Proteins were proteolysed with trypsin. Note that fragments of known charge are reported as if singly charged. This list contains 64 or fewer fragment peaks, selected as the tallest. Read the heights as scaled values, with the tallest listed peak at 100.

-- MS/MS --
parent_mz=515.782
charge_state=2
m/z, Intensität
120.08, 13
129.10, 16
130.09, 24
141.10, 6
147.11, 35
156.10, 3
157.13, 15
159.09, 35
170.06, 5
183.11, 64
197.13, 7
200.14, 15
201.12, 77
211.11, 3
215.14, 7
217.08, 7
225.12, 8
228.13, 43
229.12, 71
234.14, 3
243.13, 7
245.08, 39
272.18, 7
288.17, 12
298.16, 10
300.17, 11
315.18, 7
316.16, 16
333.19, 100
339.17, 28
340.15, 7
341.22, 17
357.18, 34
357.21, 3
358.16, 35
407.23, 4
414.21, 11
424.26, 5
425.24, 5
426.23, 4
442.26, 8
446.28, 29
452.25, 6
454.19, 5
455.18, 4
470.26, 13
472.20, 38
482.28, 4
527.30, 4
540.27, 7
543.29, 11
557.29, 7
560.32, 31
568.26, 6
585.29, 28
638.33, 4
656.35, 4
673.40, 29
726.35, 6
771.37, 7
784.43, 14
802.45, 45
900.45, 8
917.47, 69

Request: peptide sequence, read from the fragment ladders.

Precursor m/z 515.782, charge 2+, neutral mass 1029.549 Da.

The y series goes from the C-terminus, and its starting value is water plus a proton (19.018):
y1 147.11: +128.09 = K
y2 333.19: +186.08 = W
y3 446.28: +113.09 = L/I
y4 560.32: +114.04 = N
y5 673.40: +113.08 = L/I
y6 802.45: +129.05 = E
y7 917.47: +115.02 = D
What remains between the final y ion and the whole peptide (MH+)? 113.09 = L/I

b series from the N-terminal end, starting value H+ (1.007):
b2 229.12: +228.11 = possibly D + L/I, or E + V, or M + P
b3 358.16: +129.04 = E
b5 585.29: +227.13 = possibly A + R, or L/I + N, or Q + V
Remainder from the last b ion to MH+ minus water: 427.26 = residues not identified by this step

Record: peptide LDELNLWK, matched; mass 1029.549 Da, calculated. The mass differences alone cannot distinguish L from I.

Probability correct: 85%
Other candidates: LDELNIWK, 15%
Peak identities under the best match: 129.10 y1-H2O, 130.09 y1-NH3, 147.11 y1, 159.09 imm W, 200.14 internal LN-CO, 201.12 a2, 211.11 b2-H2O, 215.14 internal EL-CO, 217.08 internal DE-CO, 225.12 internal EL-H2O, 228.13 internal LN, 229.12 b2, 243.13 internal EL, 245.08 internal DE, 272.18 internal LW-CO, 300.17 internal LW, 315.18 y2-H2O, 316.16 y2-NH3, 333.19 y2, 339.17 internal ELN-H2O, 341.22 internal LNL, 357.18 internal ELN, 358.16 b3, 414.21 internal NLW, 446.28 y3, 470.26 internal ELNL, 472.20 internal DELN, 527.30 internal LNLW, 543.29 y4-NH3, 557.29 a5, 560.32 y4, 568.26 b5-NH3, 585.29 b5, 673.40 y5, 784.43 y6-H2O, 802.45 y6, 900.45 y7-NH3, 917.47 y7